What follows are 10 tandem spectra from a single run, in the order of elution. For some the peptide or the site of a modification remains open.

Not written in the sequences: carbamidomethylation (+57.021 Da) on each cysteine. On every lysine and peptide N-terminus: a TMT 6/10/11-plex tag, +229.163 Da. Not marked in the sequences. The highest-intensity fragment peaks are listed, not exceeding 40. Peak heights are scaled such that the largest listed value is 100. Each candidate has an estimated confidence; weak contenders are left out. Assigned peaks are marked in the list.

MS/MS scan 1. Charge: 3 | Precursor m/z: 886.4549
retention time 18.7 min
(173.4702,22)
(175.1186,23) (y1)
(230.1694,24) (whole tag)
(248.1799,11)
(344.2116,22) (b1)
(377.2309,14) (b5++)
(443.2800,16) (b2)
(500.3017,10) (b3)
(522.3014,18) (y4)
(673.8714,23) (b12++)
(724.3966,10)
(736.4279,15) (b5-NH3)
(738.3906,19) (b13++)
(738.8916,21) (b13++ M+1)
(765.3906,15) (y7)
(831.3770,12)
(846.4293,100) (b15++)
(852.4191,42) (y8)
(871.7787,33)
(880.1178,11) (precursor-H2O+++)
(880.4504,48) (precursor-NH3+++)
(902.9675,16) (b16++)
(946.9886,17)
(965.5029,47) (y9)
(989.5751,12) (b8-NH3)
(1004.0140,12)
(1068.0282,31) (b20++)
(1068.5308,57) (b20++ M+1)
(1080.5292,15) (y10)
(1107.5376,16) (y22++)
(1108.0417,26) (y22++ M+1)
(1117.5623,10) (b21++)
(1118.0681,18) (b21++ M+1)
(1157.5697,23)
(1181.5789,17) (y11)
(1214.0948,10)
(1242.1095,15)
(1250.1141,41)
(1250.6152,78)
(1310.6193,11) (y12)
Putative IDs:
1. NVGPRPGVGGPEETDISGGEVFTR as its M+1 isotope [high, 99%]
Protein match: Putative chromatin structure remodeling complex protein (CTHT_0037900, G0S882); Protein's organism: Chaetomium thermophilum

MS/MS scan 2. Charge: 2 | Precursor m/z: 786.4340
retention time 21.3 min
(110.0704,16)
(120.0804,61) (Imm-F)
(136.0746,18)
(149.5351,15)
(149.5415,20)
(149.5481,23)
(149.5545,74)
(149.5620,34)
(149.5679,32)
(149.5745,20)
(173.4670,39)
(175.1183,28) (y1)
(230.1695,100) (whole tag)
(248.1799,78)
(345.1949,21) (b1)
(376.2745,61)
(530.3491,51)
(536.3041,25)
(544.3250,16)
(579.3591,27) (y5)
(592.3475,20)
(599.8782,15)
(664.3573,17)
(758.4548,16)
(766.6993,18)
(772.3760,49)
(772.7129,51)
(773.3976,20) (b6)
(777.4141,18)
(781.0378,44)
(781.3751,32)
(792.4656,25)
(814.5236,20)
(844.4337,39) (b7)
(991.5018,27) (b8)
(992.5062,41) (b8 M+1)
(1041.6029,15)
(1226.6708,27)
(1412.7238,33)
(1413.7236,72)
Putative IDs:
1. DATNAAAFPPIPR as its M+2 isotope [medium, 75%]

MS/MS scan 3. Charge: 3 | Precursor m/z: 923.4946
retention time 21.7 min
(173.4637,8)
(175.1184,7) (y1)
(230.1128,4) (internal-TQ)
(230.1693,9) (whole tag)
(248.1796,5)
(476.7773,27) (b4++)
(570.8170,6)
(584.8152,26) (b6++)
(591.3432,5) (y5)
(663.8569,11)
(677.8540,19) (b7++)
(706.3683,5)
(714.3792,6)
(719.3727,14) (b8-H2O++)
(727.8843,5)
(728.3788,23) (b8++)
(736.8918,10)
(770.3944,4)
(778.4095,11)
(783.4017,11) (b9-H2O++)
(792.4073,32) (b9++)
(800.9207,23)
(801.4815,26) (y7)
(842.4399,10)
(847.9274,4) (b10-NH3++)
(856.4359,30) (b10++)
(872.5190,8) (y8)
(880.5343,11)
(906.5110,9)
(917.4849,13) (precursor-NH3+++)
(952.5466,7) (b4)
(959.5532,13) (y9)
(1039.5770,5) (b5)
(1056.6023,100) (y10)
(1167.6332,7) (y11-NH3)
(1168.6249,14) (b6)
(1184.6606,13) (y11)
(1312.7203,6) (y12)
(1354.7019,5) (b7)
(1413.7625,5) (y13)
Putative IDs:
1. SKYDSEWTQQPSAPLTTTLR as its M+1 isotope [high, 99%]
Protein match: BRO domain-containing protein 1 (CTHT_0034070, G0S639); Protein's organism: Chaetomium thermophilum

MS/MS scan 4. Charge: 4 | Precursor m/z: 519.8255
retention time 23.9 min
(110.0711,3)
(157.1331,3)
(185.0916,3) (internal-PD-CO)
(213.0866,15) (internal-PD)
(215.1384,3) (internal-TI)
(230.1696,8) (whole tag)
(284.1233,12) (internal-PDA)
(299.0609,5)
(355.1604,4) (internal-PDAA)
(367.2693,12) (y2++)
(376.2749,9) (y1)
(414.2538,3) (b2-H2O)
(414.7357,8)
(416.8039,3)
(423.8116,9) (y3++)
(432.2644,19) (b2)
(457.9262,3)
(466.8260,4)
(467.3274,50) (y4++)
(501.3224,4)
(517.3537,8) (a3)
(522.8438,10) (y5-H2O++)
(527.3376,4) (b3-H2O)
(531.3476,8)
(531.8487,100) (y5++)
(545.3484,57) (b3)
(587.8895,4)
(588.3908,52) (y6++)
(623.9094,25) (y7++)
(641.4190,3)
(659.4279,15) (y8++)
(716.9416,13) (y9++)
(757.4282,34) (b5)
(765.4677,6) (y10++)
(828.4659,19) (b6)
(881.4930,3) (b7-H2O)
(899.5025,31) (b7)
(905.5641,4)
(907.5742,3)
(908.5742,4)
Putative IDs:
1. TTIPDAAIESIKK as its M+2 isotope [high, 99%]
Protein match: Isocitrate dehydrogenase [NAD] subunit 2, mitochondrial (CTHT_0033640, G0S5U4); Protein's organism: Chaetomium thermophilum

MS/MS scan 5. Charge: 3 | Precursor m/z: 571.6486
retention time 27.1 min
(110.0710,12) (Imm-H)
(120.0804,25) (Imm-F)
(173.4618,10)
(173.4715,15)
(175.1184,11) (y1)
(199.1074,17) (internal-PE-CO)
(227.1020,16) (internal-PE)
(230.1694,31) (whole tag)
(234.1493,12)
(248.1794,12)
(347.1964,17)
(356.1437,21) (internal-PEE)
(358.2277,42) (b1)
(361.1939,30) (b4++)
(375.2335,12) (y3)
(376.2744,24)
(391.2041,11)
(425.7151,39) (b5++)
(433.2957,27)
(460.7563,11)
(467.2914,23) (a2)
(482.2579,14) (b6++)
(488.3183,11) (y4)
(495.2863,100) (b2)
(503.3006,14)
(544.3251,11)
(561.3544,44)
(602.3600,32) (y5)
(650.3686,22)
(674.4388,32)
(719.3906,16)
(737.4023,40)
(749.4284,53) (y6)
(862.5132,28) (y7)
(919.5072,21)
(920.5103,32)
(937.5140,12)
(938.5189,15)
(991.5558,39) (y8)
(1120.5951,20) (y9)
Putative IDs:
1. QHPEELFNLLSR as its M+1 isotope [high, 99%]
Protein match: TATA-binding protein-associated factor mot1 (CTHT_0026210, G0S6C0); Protein's organism: Chaetomium thermophilum

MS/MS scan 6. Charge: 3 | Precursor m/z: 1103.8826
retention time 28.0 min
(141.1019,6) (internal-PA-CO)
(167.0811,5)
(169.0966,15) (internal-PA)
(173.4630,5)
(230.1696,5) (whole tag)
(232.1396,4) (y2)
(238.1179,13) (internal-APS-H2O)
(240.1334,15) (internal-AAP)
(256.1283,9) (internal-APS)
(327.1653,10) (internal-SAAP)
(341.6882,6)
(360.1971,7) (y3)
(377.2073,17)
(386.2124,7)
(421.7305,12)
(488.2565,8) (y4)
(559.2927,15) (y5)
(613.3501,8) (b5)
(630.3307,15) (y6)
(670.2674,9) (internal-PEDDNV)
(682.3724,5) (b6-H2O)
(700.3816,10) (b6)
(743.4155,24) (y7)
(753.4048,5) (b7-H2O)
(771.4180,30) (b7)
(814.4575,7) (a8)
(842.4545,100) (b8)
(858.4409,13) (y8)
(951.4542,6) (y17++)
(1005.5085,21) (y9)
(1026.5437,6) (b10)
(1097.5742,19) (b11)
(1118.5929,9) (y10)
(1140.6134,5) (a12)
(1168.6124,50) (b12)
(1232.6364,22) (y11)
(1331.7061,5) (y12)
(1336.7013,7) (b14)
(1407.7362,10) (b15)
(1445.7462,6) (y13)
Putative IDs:
1. SPAGASAAPSAAPAAPEDDNVNLFDLAAQQGR as its M+1 isotope [high, 99%]
Protein match: UV excision repair protein RAD23 (CTHT_0025730, G0S673); Protein's organism: Chaetomium thermophilum

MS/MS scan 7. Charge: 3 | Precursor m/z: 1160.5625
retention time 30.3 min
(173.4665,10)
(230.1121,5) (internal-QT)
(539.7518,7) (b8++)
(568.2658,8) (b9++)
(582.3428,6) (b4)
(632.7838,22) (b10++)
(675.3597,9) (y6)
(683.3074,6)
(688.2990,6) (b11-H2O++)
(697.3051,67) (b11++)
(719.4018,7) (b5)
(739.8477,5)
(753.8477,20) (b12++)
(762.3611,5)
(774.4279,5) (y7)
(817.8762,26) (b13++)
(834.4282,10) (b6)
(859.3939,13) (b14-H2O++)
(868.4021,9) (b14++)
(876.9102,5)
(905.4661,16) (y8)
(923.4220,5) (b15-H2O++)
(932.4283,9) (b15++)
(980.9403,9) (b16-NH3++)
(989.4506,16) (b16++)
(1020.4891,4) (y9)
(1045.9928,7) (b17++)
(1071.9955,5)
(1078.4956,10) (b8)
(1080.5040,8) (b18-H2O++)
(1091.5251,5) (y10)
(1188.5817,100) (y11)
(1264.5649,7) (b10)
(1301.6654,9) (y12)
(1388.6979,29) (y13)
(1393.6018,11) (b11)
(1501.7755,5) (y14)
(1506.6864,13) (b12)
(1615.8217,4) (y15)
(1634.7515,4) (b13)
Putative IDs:
1. GPPTHDEN[Deamidated]GEEIQTQNISIPADMVGCIIGR as its M+1 isotope [fairly high, 90%]
Protein match: K Homology domain-containing protein (CTHT_0025510, G0S5Z9); Protein's organism: Chaetomium thermophilum

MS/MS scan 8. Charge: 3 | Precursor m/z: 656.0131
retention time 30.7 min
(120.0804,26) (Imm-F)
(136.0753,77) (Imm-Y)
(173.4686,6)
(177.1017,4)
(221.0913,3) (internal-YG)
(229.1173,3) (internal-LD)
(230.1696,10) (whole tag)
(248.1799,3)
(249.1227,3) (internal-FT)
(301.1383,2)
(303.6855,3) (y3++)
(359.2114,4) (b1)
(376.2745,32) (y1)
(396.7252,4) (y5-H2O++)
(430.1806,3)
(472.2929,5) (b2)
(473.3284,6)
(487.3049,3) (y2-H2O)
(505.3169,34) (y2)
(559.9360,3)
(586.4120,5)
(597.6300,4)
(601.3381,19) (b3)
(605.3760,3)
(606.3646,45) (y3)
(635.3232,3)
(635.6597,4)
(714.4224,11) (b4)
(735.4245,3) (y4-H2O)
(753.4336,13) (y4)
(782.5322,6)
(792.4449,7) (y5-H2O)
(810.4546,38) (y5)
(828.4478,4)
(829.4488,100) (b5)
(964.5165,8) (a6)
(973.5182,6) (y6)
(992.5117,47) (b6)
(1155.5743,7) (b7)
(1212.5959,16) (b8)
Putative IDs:
1. ELELDYYGFTEK as its M+1 isotope [high, 99%]
Protein match: 2-oxoglutarate dehydrogenase, mitochondrial (CTHT_0001270, G0RZ09); Protein's organism: Chaetomium thermophilum

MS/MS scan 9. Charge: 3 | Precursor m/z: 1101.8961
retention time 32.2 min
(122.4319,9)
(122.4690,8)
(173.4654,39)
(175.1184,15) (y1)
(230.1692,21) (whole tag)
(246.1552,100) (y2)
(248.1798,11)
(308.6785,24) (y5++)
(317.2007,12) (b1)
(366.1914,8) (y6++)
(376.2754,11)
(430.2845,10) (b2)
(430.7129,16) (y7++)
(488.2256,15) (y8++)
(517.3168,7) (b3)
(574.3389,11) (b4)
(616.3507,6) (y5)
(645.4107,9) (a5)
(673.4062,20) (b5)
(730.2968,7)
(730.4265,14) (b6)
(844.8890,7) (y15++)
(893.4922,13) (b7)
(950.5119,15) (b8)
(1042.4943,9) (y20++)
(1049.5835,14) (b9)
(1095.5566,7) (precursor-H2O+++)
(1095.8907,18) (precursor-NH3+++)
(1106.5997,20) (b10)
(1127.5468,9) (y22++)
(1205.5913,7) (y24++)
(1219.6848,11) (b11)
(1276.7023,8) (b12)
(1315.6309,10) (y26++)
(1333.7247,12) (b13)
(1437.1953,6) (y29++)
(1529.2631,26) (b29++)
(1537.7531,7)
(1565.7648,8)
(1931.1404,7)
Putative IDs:
1. SLSGVGYGVGIGGPLAGLVAEEDDEDRVDAR as its M+1 isotope [high, 99%]
Protein match: Vacuolar protein sorting-associated protein 17 (CTHT_0037840, G0S876); Protein's organism: Chaetomium thermophilum

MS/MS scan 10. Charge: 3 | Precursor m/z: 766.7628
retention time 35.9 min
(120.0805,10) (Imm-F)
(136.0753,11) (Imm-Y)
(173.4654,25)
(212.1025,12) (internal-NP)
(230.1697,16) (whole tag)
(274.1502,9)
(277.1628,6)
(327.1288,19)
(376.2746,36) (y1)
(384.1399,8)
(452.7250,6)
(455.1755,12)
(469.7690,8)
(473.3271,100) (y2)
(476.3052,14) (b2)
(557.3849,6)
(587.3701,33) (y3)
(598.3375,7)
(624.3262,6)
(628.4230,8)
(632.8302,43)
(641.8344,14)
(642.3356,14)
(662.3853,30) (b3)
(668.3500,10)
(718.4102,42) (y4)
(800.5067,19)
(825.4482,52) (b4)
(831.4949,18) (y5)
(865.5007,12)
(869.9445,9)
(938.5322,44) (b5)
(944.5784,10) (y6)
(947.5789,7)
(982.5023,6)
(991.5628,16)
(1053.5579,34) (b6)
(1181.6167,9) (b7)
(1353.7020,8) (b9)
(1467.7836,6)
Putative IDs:
1. FVWYLDQTALIMNPK as its M+1 isotope [high, 99%]
Protein match: Alpha-1,2-galactosyltransferase-like protein (CTHT_0007880, G0RZW6); Protein's organism: Chaetomium thermophilum

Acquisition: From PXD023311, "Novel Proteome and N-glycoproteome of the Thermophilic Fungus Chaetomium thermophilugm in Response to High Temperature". organism=Thermochaetoides thermophila. Sample conditions: strain: CGMCC 3.17990; material: mycelium; medium: CCM medium; time: 3 days growth; temperature: 30, 50 and 55 °C mixed in one TMT set; fraction: 10. The proteins underwent trypsin digestion. Spectra from Q Exactive Plus, fragmentation method HCD.